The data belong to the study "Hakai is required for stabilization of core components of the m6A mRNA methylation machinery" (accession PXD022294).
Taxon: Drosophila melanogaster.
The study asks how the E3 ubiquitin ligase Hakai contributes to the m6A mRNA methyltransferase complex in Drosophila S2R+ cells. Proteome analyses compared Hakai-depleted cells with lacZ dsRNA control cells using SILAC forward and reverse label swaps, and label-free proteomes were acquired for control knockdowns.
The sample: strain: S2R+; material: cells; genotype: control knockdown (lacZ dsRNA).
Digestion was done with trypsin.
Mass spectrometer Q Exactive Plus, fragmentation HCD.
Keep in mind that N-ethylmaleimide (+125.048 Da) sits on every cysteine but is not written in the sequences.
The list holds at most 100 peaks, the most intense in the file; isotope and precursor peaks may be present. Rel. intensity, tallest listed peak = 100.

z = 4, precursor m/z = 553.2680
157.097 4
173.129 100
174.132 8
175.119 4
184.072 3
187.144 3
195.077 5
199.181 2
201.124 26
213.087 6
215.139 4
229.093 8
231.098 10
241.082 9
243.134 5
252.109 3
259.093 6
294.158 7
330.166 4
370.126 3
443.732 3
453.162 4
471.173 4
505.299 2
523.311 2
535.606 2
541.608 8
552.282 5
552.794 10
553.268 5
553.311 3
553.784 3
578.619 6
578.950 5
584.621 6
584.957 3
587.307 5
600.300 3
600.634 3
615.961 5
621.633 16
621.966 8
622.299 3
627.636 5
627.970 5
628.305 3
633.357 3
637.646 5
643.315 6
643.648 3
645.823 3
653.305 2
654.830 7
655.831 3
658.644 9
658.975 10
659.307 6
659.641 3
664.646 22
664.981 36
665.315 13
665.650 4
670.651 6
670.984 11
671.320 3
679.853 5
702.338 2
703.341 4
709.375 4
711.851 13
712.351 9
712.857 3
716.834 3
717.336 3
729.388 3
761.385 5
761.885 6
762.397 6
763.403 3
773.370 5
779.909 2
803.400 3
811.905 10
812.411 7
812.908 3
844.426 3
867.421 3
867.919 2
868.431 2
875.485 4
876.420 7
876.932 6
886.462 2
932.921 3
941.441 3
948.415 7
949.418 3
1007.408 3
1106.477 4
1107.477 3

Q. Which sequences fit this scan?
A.
1. SLEEETVNHEGVLADM(ox)RHK [99%]

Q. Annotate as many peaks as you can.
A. 587.307: y4, 294.158: y4²⁺, 702.338: y5, 773.370: y6, 886.462: y7, 443.732: y7²⁺, 654.830: y11²⁺, 711.851: y12²⁺, 761.385: y13²⁺, 811.905: y14²⁺, 541.608: y14³⁺, 876.420: y15²⁺, 584.621: y15³⁺, 627.636: y16³⁺, 670.651: y17³⁺, 201.124: b2, 330.166: b3, 523.311: y4-CH4SO, 709.375: y6-CH4SO, 645.823: y11-H2O²⁺, 679.853: y12-CH4SO²⁺, 703.341: y12-NH3²⁺, 729.388: y13-CH4SO²⁺, 779.909: y14-CH4SO²⁺, 803.400: y14-NH3²⁺, 844.426: y15-CH4SO²⁺, 867.421: y15-H2O²⁺, 173.129: a2, 553.268: precursor⁴⁺, 157.097: int. GV, 213.087: int. ET-H2O, 215.139: int. LE-CO, 231.098: int. ET, 241.082: int. EE-H2O, 243.134: int. LE, 252.109: int. NH, 259.093: int. EE, 174.132: a2+i, 584.957: y15³⁺+i, 627.970: y16³⁺+i, 628.305: y16³⁺+2i, 670.984: y17³⁺+i, 671.320: y17³⁺+2i, 712.351: y12²⁺+i, 712.857: y12²⁺+2i, 761.885: y13²⁺+i, 812.411: y14²⁺+i, 812.908: y14²⁺+2i, 867.919: y15-H2O²⁺+i

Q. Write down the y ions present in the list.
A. y4, y5, y6, y7, y11, y12, y13, y14, y15, y16 and y17.

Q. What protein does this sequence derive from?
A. Myosin heavy chain, non-muscle (zip, Q99323), residues 1266 to 1284 (shared; other genes: 1).

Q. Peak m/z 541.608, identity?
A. The identity of the m/z 541.608 peak is y14³⁺: the last 14 residues (TVNHEGVLADMRHK), charge 3+.

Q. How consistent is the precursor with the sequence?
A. Since the calculated m/z is 553.2681, the error works out to -0.2 ppm.